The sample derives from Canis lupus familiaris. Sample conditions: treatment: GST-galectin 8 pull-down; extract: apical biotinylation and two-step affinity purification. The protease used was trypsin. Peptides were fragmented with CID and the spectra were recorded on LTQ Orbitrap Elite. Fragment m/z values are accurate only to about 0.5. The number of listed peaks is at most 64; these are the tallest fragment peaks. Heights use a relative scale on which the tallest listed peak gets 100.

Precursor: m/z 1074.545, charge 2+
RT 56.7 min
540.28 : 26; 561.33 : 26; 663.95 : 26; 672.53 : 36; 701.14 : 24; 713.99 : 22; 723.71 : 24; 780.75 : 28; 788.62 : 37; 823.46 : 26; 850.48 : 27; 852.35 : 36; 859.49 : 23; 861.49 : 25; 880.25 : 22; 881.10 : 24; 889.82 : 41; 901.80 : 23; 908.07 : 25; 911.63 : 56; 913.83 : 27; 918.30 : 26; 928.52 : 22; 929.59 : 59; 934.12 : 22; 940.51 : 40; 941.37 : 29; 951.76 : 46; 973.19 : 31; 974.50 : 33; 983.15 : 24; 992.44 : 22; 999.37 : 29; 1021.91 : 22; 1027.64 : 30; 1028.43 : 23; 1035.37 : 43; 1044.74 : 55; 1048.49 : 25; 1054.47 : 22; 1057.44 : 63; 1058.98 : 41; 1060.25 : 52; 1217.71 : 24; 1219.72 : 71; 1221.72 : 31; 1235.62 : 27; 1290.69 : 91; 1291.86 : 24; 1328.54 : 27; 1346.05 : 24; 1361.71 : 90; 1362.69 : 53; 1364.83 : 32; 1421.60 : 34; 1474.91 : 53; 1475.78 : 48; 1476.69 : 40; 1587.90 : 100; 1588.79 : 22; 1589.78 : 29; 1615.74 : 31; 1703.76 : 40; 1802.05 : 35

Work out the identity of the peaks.
561.33 = y5, 929.59 = y9, 889.82 = y16^2, 974.50 = y18^2 +GL, 1219.72 = b11, 1290.69 = b12 +A, 1361.71 = b13 +A, 1474.91 = b14 +L, 1587.90 = b15 +L, 1802.05 = b17 +DV, 901.80 = b17^2, 1291.86 = b12+i, 1362.69 = b13+i, 1475.78 = b14+i, 1588.79 = b15+i

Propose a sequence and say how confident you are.
SLGLYGKDQQEAALLDVVND
How sure: 99%

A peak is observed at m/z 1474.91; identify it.
The ion at m/z 1474.91 is b14, corresponding to the first 14 residues (SLGLYGKDQQEAAL), charge 1+.